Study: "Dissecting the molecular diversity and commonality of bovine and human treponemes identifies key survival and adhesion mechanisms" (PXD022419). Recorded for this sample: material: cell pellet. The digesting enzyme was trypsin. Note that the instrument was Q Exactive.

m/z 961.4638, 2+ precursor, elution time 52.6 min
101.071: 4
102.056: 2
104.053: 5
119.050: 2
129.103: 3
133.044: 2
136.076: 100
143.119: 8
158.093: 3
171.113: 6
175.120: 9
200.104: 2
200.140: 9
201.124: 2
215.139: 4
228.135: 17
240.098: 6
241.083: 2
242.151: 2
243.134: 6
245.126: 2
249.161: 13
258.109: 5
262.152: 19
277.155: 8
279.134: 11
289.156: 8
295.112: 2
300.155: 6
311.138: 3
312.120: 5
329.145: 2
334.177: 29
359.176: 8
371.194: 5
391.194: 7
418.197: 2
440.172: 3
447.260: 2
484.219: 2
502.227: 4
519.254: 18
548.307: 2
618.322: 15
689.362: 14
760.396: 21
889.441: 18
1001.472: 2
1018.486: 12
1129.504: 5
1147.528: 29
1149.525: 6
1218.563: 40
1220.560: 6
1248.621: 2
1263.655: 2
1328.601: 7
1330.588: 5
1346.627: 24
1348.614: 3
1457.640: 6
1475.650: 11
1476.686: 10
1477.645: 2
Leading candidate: GLYLEQAEEEAAVQESR
Confidence: near certain
Modifications: none; Mass error: +3.4 ppm; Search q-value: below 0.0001; From protein: AAA-ATPase-like domain-containing protein (HMPREF9195_00984, A0AA87NUX5); Protein positions: 71-87; Precursor neutral mass: 1920.913 Da
Labelled peaks: 136.076: Imm-Y | 1218.563: y11 | 1147.528: y10 | 334.177: b3 | 1346.627: y12 | 760.396: y7 | 262.152: y2 | 519.254: y4 | 889.441: y8 | 228.135: int(VQ) | 618.322: y5 | 689.362: y6 | 249.161: int(LY-CO) | 1018.486: y9 | 1475.650: y13 | 175.120: y1 | 200.140: int(VQ-CO) | 143.119: a2 | 277.155: int(LY) | 1328.601: y12-H2O | 391.194: y3 | 240.098: int(EQ-H2O) | 171.113: b2 | 1457.640: y13-H2O | 243.134: int(LE) | 258.109: int(EQ) | 1129.504: y10-H2O | 371.194: int(LEQ) | 215.139: int(LE-CO) | 502.227: y4-NH3 | 101.071: Imm-Q | 158.093: y1-NH3 | 311.138: int(EQA-H2O) | 200.104: int(QA) | 245.126: y2-NH3 | 102.056: Imm-E | 329.145: int(EQA) | 242.151: int(AAV) | 447.260: b4